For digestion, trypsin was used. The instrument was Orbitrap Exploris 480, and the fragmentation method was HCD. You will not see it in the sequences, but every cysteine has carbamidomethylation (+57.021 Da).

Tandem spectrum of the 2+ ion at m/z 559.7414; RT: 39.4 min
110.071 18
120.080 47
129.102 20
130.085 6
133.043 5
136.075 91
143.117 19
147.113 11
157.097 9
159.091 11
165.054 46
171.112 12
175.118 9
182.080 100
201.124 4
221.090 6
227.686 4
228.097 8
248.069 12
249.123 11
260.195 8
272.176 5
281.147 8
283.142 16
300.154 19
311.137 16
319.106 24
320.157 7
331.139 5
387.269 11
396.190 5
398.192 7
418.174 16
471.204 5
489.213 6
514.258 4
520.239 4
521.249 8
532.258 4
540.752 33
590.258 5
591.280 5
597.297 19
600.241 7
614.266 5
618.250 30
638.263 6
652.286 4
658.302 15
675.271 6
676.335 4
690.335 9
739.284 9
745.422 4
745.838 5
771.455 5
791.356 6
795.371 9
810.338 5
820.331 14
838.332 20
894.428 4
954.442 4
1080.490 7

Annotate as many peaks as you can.
182.08	y_1
281.15	y_2
248.07	b_2
319.11	b_3
418.17	b_4
489.21	b_5
618.25	b_6
838.33	b_8
320.16	y_3-H2O
471.20	b_5-H2O
600.24	b_6-H2O
820.33	b_8-H2O
590.26	a_6
810.34	a_8
300.15	VAE internal
133.04	imm C(cam)
136.08	imm Y

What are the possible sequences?
1) SCAVAEYGVY | 0.99

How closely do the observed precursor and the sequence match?
The m/z calculates to 559.7448, so the error is -6.0 ppm.

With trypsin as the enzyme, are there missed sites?
The peptide contains none.

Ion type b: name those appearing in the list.
b2, b3, b4, b5, b6 and b8.

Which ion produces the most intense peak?
m/z 182.080 is labelled y_1, which refers to the last residue (Y), charge 1+.